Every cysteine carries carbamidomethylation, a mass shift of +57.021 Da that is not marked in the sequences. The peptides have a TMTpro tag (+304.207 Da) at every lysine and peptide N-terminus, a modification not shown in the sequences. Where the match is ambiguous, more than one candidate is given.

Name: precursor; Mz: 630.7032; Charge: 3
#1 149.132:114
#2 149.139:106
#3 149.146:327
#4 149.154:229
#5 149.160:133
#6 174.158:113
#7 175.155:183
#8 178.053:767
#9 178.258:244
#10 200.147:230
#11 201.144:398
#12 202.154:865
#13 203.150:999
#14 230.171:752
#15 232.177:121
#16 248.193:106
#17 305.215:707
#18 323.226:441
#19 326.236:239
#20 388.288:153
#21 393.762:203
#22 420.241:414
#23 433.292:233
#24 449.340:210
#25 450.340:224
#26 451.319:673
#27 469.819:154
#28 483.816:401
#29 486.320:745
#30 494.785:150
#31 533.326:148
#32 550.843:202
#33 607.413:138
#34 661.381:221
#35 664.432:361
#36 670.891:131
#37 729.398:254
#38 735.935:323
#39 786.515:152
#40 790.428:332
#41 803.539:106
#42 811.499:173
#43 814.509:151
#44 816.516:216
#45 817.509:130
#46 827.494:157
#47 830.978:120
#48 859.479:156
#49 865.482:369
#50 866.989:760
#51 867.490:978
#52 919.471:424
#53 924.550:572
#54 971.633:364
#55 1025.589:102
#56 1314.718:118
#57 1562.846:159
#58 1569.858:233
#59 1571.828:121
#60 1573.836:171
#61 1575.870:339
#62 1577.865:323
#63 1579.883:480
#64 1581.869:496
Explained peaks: [(451.319, "y1 +K"), (803.539, "y4 +PVR"), (971.633, "y6 +PA"), (486.320, "y6^2"), (550.843, "y7^2 +E"), (735.935, "y10^2 +LQE"), (420.241, "b1 +D"), (533.326, "b2 +L"), (661.381, "b3 +Q"), (790.428, "b4 +E"), (919.471, "b5 +E"), (786.515, "y4-NH3"), (393.762, "y4-NH3^2"), (305.215, "tag ion")]
Assignment: DLQEEPAPVRK - firm
Formula: C71[13C]14H142N18[15N]4O25
Precursor error: +0.5 ppm
Explained intensity: 25%
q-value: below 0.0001

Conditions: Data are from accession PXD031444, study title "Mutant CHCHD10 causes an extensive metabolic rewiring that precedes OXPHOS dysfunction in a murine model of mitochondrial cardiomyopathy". Source organism: Mus musculus. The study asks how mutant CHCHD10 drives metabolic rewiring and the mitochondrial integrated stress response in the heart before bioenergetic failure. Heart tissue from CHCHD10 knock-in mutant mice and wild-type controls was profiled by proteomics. Conditions of this sample: material: heart. Proteins were digested with trypsin. The instrument in this experiment was Orbitrap Fusion Lumos; ions were fragmented by HCD.